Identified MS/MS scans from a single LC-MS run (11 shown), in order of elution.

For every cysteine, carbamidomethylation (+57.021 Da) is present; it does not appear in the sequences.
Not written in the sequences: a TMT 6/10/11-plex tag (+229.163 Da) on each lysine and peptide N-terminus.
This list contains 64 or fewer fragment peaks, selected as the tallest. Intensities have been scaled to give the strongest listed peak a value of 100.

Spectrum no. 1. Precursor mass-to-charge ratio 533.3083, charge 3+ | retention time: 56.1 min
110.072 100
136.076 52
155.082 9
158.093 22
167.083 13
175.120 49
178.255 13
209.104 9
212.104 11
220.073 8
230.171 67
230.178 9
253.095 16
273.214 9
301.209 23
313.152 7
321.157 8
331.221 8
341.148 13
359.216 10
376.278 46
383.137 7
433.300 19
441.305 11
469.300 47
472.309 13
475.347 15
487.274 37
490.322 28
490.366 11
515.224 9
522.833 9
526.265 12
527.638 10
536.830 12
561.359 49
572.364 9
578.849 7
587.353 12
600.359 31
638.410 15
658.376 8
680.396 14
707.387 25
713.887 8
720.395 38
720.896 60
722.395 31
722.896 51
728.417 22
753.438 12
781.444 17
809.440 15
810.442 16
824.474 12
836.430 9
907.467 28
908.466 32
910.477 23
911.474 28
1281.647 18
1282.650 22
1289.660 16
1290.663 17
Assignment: EKLNETYSR (0.90)
Theoretical neutral mass: 1596.8877 Da
Mass error: +9.6 ppm
Backbone bonds with an ion: 5 of 8
Protein match: ATP-dependent Clp protease proteolytic subunit 1 (clpP1, Q250C6)
Protein's organism: Desulfitobacterium hafniense
Order not shown by the fragments: K2-N4, Y7-S8
Peak identities: 230.171 tag ion, 136.076 Imm-Y, 175.120 y(1), 158.093 y(1)-NH3, 472.309 b(4)++, 536.830 b(5)++, 587.353 b(6)++, 526.265 y(4), 359.216 b(1), 527.638 p-NH3+++, 331.221 a(1), 578.849 b(6)-NH3++
Likely also present: EGAIQYR, charge 2, m/z 533.30; its peaks: 487.274 b(3), 600.359 b(4), 707.387 y(6), 728.417 b(5)

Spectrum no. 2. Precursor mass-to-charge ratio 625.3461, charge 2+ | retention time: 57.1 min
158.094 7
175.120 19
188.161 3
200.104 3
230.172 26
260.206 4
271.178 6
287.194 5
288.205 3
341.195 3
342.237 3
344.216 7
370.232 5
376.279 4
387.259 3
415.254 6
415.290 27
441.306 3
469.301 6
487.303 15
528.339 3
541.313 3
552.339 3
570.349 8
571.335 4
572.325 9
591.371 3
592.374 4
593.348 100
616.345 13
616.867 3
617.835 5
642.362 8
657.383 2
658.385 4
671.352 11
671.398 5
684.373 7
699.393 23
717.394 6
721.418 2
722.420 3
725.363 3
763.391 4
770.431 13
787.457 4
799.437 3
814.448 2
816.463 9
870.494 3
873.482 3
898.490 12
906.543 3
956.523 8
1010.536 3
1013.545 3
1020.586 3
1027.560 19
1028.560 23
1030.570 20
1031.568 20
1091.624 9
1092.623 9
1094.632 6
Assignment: GM(+15.99)VTEAQLR (0.99)
Theoretical neutral mass: 1248.6699 Da
Mass error: +6.2 ppm
Backbone bonds with an ion: 7 of 8
Protein match: Outer membrane efflux protein (Dhaf_4480, B8FWI3)
Protein's organism: Desulfitobacterium hafniense
Order not shown by the fragments: A6-Q7
Peak identities: 593.348 p-CH4SO++, 230.172 tag ion, 699.393 b(5)-CH4SO, 175.120 y(1), 487.303 y(4), 616.345 y(5), 770.431 b(6)-CH4SO, 898.490 b(7)-CH4SO, 816.463 y(7), 570.349 b(4)-CH4SO, 158.094 y(1)-NH3, 469.301 b(3)-CH4SO, 717.394 y(6), 271.178 y(2)-NH3, 287.194 b(1), 370.232 b(2)-CH4SO, 763.391 b(5), 799.437 y(7)-NH3, 288.205 y(2)

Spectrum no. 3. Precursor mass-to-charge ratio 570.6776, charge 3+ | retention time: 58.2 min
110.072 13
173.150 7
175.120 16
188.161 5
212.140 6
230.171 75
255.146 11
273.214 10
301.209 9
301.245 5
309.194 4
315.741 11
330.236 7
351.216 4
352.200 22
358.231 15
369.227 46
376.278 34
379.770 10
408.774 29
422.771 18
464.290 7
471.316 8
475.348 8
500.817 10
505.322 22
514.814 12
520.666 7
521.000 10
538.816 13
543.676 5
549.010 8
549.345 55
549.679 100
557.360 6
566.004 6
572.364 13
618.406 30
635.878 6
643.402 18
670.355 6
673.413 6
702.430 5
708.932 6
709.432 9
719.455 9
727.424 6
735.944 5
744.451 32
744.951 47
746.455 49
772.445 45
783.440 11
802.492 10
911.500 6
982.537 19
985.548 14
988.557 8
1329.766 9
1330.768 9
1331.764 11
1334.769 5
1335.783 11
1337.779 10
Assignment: AKGEM(+15.99)TIEK (0.90)
Theoretical neutral mass: 1709.0002 Da
Mass error: +6.3 ppm
Backbone bonds with an ion: 6 of 8
Protein match: PEGA domain-containing protein (Dhaf_4294, B8FUM9)
Protein's organism: Desulfitobacterium hafniense
Order not shown by the fragments: K2-E4
Peak identities: 549.679 p-CH4SO+++ iso1, 230.171 tag ion, 549.345 p-CH4SO+++, 376.278 y(1), 618.406 y(3), 505.322 y(2), 422.771 b(4)++, 802.492 y(5)-CH4SO, 273.214 a(1), 301.209 b(1), 719.455 y(4), 988.557 y(7)-CH4SO, 702.430 y(4)-NH3

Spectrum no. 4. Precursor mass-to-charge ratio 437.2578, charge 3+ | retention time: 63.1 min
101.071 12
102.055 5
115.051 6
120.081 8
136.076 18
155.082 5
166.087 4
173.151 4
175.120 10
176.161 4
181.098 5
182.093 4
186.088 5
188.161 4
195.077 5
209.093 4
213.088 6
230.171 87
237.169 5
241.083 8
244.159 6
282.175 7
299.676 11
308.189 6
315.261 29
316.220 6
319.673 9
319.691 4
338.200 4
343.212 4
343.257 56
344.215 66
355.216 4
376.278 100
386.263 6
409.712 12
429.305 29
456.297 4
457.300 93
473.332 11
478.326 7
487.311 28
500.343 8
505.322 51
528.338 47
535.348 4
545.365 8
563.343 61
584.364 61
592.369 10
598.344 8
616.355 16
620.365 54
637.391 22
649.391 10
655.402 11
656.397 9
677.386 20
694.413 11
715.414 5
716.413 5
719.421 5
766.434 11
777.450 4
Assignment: IYGGGQEK (0.99)
Theoretical neutral mass: 1308.7443 Da
Mass error: +5.5 ppm
Backbone bonds with an ion: 6 of 7
Protein match: Cysteine desulfurase IscS (iscS, B8FQR1)
Protein's organism: Desulfitobacterium hafniense
Order not shown by the fragments: Y2-G3
Peak identities: 376.278 y(1), 230.171 tag ion, 563.343 b(3), 343.257 b(1), 620.365 b(4), 505.322 y(2), 315.261 a(1), 487.311 y(2)-H2O, 677.386 b(5), 136.076 Imm-Y, 616.355 y(3)-NH3, 101.071 Imm-Q, 592.369 a(4), 649.391 a(5), 478.326 a(2), 308.189 y(3)-H2O++, 244.159 y(2)-H2O++, 102.055 Imm-E, 535.348 a(3)

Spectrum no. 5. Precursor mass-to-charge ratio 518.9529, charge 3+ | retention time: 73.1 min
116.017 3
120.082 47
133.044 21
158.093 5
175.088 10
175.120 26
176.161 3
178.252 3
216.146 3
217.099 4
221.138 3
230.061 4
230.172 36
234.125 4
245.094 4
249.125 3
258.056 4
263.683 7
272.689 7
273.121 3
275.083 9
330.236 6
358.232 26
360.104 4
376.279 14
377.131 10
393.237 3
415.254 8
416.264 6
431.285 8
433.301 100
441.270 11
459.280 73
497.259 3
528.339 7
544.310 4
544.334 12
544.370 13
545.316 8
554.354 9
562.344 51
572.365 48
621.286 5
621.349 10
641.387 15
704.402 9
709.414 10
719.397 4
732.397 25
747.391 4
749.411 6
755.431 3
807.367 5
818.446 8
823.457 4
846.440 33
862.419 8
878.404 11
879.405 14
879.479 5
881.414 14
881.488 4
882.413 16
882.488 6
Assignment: QTICNFEGK (0.99)
Theoretical neutral mass: 1553.8278 Da
Mass error: +5.9 ppm
Backbone bonds with an ion: 8 of 8
Protein match: Isocitrate dehydrogenase [NADP] (Dhaf_1523, B8FP50)
Protein's organism: Desulfitobacterium hafniense
Order not shown by the fragments: none
Peak identities: 433.301 y(2), 459.280 b(2), 562.344 y(3), 572.365 b(3), 120.082 Imm-F, 230.172 tag ion, 846.440 b(5), 358.232 b(1), 732.397 b(4), 133.044 Imm-C(cam), 376.279 y(1), 544.370 a(3), 544.334 y(3)-H2O, 441.270 b(2)-H2O, 709.414 y(4), 554.354 b(3)-H2O, 704.402 a(4), 275.083 internal CN, 431.285 a(2), 545.316 y(3)-NH3, 818.446 a(5), 330.236 a(1), 823.457 y(5)

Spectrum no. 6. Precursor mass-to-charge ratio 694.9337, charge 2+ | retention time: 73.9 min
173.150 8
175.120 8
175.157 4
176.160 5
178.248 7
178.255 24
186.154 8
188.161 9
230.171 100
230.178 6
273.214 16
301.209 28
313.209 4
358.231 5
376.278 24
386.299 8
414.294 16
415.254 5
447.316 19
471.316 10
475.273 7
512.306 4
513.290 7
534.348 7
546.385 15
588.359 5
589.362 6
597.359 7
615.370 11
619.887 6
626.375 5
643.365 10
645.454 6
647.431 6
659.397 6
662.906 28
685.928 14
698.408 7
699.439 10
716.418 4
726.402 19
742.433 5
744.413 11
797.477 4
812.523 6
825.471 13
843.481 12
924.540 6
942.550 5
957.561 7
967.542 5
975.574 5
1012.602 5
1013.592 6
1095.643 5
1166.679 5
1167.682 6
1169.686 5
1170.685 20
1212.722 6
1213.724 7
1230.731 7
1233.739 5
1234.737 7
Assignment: QGVEVIGTK (0.90)
Theoretical neutral mass: 1387.8441 Da
Mass error: +6.3 ppm
Backbone bonds with an ion: 6 of 8
Protein match: PRC-barrel domain-containing protein (Dhaf_3061, B8G023)
Protein's organism: Desulfitobacterium hafniense
Order not shown by the fragments: V3-E4, G7-T8
Peak identities: 230.171 tag ion, 376.278 y(1), 685.928 p-H2O++, 615.370 a(4), 643.365 b(4), 534.348 y(3), 647.431 y(4), 1013.592 b(8), 742.433 b(5), 415.254 b(2), 358.231 b(1)

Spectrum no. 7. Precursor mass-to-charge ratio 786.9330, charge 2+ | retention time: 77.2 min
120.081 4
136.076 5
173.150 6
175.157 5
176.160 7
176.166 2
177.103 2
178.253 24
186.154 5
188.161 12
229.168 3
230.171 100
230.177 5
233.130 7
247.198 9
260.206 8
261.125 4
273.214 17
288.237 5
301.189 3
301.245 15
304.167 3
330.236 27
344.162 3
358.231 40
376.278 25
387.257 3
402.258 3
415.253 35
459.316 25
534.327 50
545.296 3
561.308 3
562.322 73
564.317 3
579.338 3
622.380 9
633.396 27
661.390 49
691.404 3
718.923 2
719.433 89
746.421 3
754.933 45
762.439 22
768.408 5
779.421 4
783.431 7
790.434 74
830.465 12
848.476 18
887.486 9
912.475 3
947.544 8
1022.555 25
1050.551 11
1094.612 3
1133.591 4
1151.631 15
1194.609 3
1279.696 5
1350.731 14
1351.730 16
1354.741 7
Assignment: QGFVEPYM(+15.99)K (0.99)
Theoretical neutral mass: 1571.8423 Da
Mass error: +5.8 ppm
Backbone bonds with an ion: 8 of 8
Protein match: Glutamine--tRNA ligase (glnS, B8G0E0)
Protein's organism: Desulfitobacterium hafniense
Order not shown by the fragments: none
Peak identities: 230.171 tag ion, 719.433 y(4)-CH4SO, 790.434 b(5), 562.322 b(3), 534.327 a(3), 661.390 b(4), 754.933 p-CH4SO++, 358.231 b(1), 415.253 b(2), 330.236 a(1), 633.396 a(4), 376.278 y(1), 1022.555 a(7), 459.316 y(2)-CH4SO, 762.439 a(5), 848.476 y(5)-CH4SO, 1151.631 y(8)-CH4SO, 1050.551 b(7), 622.380 y(3)-CH4SO, 887.486 b(6), 947.544 y(6)-CH4SO, 233.130 internal PY-CO, 783.431 y(4), 136.076 Imm-Y, 261.125 internal PY, 1133.591 b(8)-CH4SO, 120.081 Imm-F, 1094.612 y(7)-CH4SO, 387.257 a(2), 304.167 internal GFV, 912.475 y(5), 545.296 b(3)-NH3

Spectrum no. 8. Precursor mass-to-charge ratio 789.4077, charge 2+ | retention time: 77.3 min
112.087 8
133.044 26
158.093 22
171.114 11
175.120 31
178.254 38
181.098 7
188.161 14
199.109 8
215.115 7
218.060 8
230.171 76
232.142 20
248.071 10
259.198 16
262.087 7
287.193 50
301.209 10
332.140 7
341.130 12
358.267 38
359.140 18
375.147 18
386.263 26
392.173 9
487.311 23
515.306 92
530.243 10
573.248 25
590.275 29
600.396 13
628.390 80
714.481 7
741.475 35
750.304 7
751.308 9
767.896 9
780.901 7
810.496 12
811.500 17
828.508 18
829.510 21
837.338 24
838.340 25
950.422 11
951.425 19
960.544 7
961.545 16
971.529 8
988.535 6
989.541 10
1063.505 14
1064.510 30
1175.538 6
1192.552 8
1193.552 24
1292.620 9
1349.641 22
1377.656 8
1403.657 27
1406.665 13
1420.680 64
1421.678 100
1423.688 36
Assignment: GVELISCPTCGR (0.99)
Theoretical neutral mass: 1576.7904 Da
Mass error: +6.6 ppm
Backbone bonds with an ion: 10 of 11
Protein match: 4-hydroxy-3-methylbut-2-en-1-yl diphosphate synthase (flavodoxin) (ispG, B8FR29)
Protein's organism: Desulfitobacterium hafniense
Order not shown by the fragments: P8-T9
Peak identities: 515.306 b(3), 628.390 b(4), 230.171 tag ion, 287.193 b(1), 358.267 a(2), 741.475 b(5), 175.120 y(1), 590.275 y(5), 386.263 b(2), 133.044 Imm-C(cam), 838.340 y(7) iso1, 573.248 y(5)-NH3, 837.338 y(7), 487.311 a(3), 158.093 y(1)-NH3, 232.142 y(2), 828.508 b(6), 359.140 internal CPT, 375.147 y(3)-NH3, 259.198 a(1), 1063.505 y(9), 600.396 a(4), 810.496 b(6)-H2O, 341.130 internal CPT-H2O, 950.422 y(8), 171.114 internal PT-CO, 248.071 internal SC, 392.173 y(3), 199.109 internal PT, 1192.552 y(10), 112.087 Imm-R-NH3, 218.060 internal CG, 750.304 y(6), 262.087 internal TC, 960.544 a(7), 181.098 internal PT-H2O, 215.115 y(2)-NH3, 988.535 b(7)

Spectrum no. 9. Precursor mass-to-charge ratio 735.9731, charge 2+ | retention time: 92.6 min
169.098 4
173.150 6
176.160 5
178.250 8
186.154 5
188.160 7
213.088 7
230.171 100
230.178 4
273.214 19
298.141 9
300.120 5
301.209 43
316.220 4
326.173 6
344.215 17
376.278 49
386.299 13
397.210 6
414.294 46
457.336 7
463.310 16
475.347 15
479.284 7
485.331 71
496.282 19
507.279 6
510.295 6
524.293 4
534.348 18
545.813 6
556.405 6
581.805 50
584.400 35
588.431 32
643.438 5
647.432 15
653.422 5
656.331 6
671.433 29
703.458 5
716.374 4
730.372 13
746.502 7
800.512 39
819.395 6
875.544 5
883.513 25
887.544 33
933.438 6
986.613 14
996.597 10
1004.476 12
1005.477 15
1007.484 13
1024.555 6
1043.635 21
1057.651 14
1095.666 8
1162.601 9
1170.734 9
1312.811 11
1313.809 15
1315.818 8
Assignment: ALAVSPDLVK (0.99)
Theoretical neutral mass: 1469.9223 Da
Mass error: +6.3 ppm
Backbone bonds with an ion: 9 of 9
Protein match: DNA polymerase III subunit alpha (Dhaf_2410, B8FTK4)
Protein's organism: Desulfitobacterium hafniense
Order not shown by the fragments: none
Peak identities: 230.171 tag ion, 485.331 b(3), 376.278 y(1), 414.294 b(2), 301.209 b(1), 800.512 y(5), 584.400 b(4), 887.544 y(6), 588.431 y(3), 671.433 b(5), 883.513 b(7), 273.214 a(1), 475.347 y(2), 986.613 y(7), 1057.651 y(8), 386.299 a(2), 996.597 b(8), 1170.734 y(9), 1095.666 b(9), 457.336 a(3), 213.088 internal PD, 556.405 a(4), 326.173 internal PDL, 703.458 y(4), 300.120 internal SPD, 653.422 b(5)-H2O, 643.438 a(5)

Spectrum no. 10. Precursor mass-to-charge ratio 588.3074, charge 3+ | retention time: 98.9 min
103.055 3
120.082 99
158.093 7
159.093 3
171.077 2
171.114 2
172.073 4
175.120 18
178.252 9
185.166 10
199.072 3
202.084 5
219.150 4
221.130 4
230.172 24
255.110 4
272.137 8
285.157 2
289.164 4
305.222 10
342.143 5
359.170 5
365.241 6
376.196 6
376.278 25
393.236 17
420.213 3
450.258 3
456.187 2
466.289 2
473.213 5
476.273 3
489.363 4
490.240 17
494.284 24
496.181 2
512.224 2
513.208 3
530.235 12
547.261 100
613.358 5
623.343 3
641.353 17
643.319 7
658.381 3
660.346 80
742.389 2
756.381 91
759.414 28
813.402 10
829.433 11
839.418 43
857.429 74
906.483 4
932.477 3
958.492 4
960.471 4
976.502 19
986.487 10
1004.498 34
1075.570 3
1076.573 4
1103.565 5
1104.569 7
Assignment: YTFDTFVIGNSNR (0.99)
Theoretical neutral mass: 1761.8889 Da
Mass error: +6.5 ppm
Backbone bonds with an ion: 12 of 12
Protein match: Chromosomal replication initiator protein DnaA (dnaA, B8FXW6)
Protein's organism: Desulfitobacterium hafniense
Order not shown by the fragments: none
Peak identities: 547.261 y(5), 120.082 Imm-F, 756.381 b(4), 660.346 y(6), 857.429 b(5), 839.418 b(5)-H2O, 1004.498 b(6), 759.414 y(7), 230.172 tag ion, 494.284 b(2), 976.502 a(6), 175.120 y(1), 490.240 y(4), 641.353 b(3), 393.236 b(1), 530.235 y(5)-NH3, 829.433 a(5), 986.487 b(6)-H2O, 272.137 y(2)-NH3, 1104.569 b(7) iso1, 643.319 y(6)-NH3, 158.093 y(1)-NH3, 376.196 y(3), 365.241 a(1), 1103.565 b(7), 202.084 internal NS, 613.358 a(3), 359.170 y(3)-NH3, 473.213 y(4)-NH3, 906.483 y(8), 289.164 y(2), 172.073 internal GN, 1076.573 a(7) iso1, 476.273 b(2)-H2O, 623.343 b(3)-H2O, 1075.570 a(7), 171.114 internal IG, 466.289 a(2), 285.157 internal IGN, 742.389 y(7)-NH3

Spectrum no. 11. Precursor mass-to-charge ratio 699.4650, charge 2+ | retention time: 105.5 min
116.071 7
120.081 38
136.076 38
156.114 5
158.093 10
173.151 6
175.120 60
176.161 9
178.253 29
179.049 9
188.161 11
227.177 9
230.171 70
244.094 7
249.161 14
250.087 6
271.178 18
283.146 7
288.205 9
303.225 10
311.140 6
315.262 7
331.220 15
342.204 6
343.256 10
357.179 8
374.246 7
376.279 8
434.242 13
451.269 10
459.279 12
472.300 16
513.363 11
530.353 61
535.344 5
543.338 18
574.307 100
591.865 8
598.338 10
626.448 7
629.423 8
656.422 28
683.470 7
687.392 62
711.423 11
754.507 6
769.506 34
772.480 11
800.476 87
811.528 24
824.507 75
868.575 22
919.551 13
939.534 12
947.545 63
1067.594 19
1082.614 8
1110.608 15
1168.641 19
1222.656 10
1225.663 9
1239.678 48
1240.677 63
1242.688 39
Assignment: LEALLVPGK (0.99)
Theoretical neutral mass: 1396.9059 Da
Mass error: +6.8 ppm
Backbone bonds with an ion: 7 of 8
Protein match: ATP-dependent protease ATPase subunit HslU (hslU, B8FRG8)
Protein's organism: Desulfitobacterium hafniense
Order not shown by the fragments: P7-G8
Peak identities: 230.171 tag ion, 530.353 y(3), 769.506 b(5), 656.422 b(4), 868.575 b(6), 543.338 b(3), 472.300 b(2), 343.256 b(1), 376.279 y(1), 629.423 y(4), 315.262 a(1)
Likely also present: TQDLLFYIR, charge 2, m/z 699.41; its peaks: 175.120 y(1), 288.205 y(2), 451.269 y(3), 459.279 b(2), 574.307 b(3), 598.338 y(4), 687.392 b(4), 711.423 y(5), 800.476 b(5), 824.507 y(6), 939.534 y(7), 947.545 b(6), 1067.594 y(8), 1110.608 b(7)

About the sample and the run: The origin of the sample is Desulfitobacterium hafniense DCB-2. Sample conditions: strain: DCB-2; material: cells; extract: OFF-Gel peptide fraction; fraction: 07. Proteolysis: trypsin. MS/MS on Orbitrap Fusion Lumos, fragmentation by HCD.